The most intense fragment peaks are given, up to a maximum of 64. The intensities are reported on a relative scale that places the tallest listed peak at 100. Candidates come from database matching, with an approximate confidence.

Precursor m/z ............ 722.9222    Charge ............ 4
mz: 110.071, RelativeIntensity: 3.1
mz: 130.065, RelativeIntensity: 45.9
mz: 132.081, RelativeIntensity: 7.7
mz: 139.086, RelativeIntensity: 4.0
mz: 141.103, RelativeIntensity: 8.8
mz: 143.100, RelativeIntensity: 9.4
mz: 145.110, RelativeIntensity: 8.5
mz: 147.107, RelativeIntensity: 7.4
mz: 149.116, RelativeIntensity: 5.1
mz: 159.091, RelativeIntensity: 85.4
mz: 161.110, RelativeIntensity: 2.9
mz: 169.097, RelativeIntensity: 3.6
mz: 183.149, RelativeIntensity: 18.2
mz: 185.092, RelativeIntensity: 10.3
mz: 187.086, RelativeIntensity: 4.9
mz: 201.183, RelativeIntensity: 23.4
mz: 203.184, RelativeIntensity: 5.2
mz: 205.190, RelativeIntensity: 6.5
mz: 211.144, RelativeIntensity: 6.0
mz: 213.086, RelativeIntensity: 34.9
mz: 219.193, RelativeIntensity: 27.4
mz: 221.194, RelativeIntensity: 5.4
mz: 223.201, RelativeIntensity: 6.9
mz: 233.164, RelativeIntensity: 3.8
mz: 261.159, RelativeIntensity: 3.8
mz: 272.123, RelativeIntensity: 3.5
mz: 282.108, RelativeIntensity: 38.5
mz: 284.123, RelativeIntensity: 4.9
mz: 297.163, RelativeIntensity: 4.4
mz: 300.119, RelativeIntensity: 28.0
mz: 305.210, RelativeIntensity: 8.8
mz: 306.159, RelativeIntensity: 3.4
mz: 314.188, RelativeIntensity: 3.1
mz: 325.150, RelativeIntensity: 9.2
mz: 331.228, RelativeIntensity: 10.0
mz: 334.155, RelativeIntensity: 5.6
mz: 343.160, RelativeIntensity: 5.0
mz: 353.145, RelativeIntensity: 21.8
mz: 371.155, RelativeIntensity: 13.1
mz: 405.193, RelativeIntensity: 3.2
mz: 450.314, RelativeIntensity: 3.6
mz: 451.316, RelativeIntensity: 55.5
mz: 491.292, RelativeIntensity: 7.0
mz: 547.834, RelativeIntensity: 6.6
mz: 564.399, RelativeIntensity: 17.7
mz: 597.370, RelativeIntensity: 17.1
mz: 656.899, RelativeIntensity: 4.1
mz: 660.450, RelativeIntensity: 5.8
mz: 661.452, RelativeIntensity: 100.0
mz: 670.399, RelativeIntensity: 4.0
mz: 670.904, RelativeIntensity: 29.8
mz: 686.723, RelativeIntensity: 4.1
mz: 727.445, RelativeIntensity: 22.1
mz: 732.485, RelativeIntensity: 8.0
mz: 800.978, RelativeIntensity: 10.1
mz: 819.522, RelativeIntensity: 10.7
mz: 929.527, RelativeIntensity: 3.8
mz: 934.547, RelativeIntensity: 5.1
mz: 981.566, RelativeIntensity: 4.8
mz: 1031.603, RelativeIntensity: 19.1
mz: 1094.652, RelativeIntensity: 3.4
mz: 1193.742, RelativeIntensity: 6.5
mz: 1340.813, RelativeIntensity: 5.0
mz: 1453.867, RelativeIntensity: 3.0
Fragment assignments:
  141.103 internal-AP-CO
  159.091 W immonium
  169.097 internal-AP
  183.149 internal-PL-CO
  185.092 internal-PD-CO
  211.144 internal-PL
  213.086 internal-PD
  233.164 internal-FI-CO
  261.159 internal-FI
  282.108 internal-PDS-H2O
  284.123 internal-APD
  300.119 internal-PDS
  305.210 intact tag
  306.159 internal-FW-CO
  331.228 y3++
  334.155 internal-FW
  371.155 internal-APDS
  405.193 internal-FWA
  451.316 y1+
  491.292 b3++
  547.834 b4++
  564.399 y2+
  597.370 b5++
  661.452 y3+
  670.904 b6++
  727.445 b7++
  732.485 y4+
  800.978 b8++
  819.522 y5+
  929.527 b10++
  934.547 y6+
  981.566 b3+
  1031.603 y7+
  1094.652 b4+
  1193.742 b5+
  1340.813 b6+
  1453.867 b7+
Rank 1: [+304.2054]-K[+304.2054]EDLVFIFWAPDSAPLK[+304.2054] (99%)
Share of listed intensity explained: 72%
Cleavages seen: 13 of 16
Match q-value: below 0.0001
Measured neutral mass: 2887.660 Da
Stretches of unproven order: K1-D3, W9-A10

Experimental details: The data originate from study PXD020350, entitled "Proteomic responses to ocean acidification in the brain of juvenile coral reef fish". Sample origin: Acanthochromis polyacanthus. The sample: material: whole brain; time: juvenile, 5 weeks old; extract: protein, tryptic peptides, SCX fractionated; mixed channels: control and elevated CO2 (short-term, long-term, inter-generational) for sensitive and tolerant parental phenotypes. The proteins were cleaved with trypsin. The mass spectrometer was Q Exactive HF.